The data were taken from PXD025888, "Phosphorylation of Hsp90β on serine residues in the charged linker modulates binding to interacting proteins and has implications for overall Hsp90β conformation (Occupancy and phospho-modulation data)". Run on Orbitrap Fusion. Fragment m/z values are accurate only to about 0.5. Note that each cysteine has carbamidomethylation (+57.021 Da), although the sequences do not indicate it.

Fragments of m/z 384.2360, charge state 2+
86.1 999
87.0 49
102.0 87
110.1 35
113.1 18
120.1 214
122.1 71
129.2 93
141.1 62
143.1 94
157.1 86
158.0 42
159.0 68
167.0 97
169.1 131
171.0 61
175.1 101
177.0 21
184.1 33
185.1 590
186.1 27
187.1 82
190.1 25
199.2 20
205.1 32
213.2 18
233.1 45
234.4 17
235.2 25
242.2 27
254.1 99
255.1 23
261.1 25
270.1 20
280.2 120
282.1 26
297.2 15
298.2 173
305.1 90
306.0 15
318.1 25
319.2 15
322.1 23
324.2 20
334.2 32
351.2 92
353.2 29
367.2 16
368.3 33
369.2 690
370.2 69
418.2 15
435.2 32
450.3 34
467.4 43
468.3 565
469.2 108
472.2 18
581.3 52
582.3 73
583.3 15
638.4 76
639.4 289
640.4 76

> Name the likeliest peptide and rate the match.
EGIVALR[Label:13C(6)15N(4)]
How sure: 99%
Other candidates: none

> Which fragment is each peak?
86.1: L/I immonium | 102.0: a(1) | 159.0: a(2) | 167.0: y(1)-H2O | 169.1: b(2)-H2O | 185.1: y(1) | 187.1: b(2) | 280.2: y(2)-H2O | 282.1: b(3)-H2O | 298.2: y(2) | 351.2: y(3)-H2O | 369.2: y(3) | 370.2: y(3) M+1 | 450.3: y(4)-H2O | 468.3: y(4) | 469.2: y(4) M+1 | 581.3: y(5) | 638.4: y(6)

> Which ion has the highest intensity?
What appears at m/z 86.1 is L/I immonium, namely the immonium ion of leucine or isoleucine.

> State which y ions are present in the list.
y1, y2, y3, y4, y5 and y6.

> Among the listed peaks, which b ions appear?
b2.

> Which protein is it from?
T-complex protein 1 subunit zeta (CCT6A, P40227), residues 308 to 314.